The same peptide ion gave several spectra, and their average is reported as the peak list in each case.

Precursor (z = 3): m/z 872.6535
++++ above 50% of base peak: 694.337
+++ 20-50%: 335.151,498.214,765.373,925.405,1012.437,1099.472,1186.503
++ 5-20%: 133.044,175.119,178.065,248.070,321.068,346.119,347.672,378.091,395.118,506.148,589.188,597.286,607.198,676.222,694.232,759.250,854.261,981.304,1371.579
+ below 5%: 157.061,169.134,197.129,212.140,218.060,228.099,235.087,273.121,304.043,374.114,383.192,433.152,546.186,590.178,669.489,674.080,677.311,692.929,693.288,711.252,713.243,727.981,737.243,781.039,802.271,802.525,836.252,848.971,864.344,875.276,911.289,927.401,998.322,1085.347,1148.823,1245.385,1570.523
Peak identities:
* 133.044 = a1
* 169.134 = internal PV-CO
* 175.119 = y1
* 197.129 = internal PV
* 218.060 = internal C(+57.02)G
* 248.070 = internal SC(+57.02)
* 273.121 = internal GQS
* 321.068 = b2
* 335.151 = y2
* 346.119 = internal C(+57.02)GQ
* 347.672 = y5^2
* 378.091 = b3
* 383.192 = y6^2
* 433.152 = internal SC(+57.02)GQ
* 498.214 = y3
* 506.148 = b4
* 589.188 = b5-H2O
* 597.286 = y4
* 607.198 = b5
* 676.222 = b6-H2O
* 677.311 = y5-NH3
* 694.232 = b6
* 694.337 = y5
* 765.373 = y6
* 836.252 = b7-H2O
* 854.261 = b7
* 911.289 = b8
* 925.405 = y7
* 998.322 = b9
* 1012.437 = y8
* 1085.347 = b10
* 1099.472 = y9
* 1186.503 = y10
* 1245.385 = b11
* 1371.579 = y12
Proposed peptide: C(+57.02)C(+57.02)GQTSC(+57.02)GSSC(+57.02)GQSSSC(+57.02)APVYC(+57.02)R (confidence 99%)
Elemental formula: C96H154N34O40S6; Monoisotopic mass: 2614.9386 Da; Share of listed intensity explained: 84%; Backbone bonds with an ion: 20 of 22

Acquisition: Species: Homo sapiens. Precursors were fragmented using HCD.